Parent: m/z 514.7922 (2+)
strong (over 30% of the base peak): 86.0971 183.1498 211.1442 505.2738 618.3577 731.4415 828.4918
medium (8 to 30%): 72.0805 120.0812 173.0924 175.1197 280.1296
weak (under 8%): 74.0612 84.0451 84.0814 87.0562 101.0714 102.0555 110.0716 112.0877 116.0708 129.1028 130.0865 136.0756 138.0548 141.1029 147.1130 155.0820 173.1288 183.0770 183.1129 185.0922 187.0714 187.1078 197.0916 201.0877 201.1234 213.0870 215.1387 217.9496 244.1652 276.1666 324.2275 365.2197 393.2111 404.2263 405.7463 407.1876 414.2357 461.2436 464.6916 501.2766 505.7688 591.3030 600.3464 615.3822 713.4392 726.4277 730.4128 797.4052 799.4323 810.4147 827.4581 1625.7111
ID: EAPLLTQTR
Estimated confidence: 99%
Alternative assignments: n/a
PTMs: none; Formula: C44H77N13O15; Monoisotopic mass: 1027.5662 Da; Share of listed intensity explained: 77%; Bond coverage: 7 of 8; Species: Homo sapiens; Observed mass: 1027.570 Da; Order not shown by the fragments: E1-A2
What each peak is: 175.1197 [y1], 276.1666 [y2], 404.2263 [y3], 505.2738 [y4], 618.3577 [y5], 731.4415 [y6], 828.4918 [y7], 201.0877 [b2], 600.3464 [y5-H2O], 405.7463 [y7-H2O++], 183.0770 [b2-H2O], 280.1296 [b3-H2O], 393.2111 [b4-H2O], 102.0555 [a1], 173.0924 [a2], 183.1498 [PL-CO internal], 211.1442 [PL internal], 215.1387 [LT internal], 324.2275 [PLL internal], 74.0612 [immonium T], 84.0451 [immonium E-H2O], 86.0971 [immonium L/I], 101.0714 [immonium Q], 112.0877 [immonium R-NH3]

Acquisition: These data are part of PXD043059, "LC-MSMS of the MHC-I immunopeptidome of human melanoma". Species: Homo sapiens. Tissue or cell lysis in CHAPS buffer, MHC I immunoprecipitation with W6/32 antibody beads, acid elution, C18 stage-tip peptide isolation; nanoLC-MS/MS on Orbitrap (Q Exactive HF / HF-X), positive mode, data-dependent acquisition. Recorded for this sample: extract: MHC class I immunoprecipitated peptides. Measurement was carried out with no protease digestion.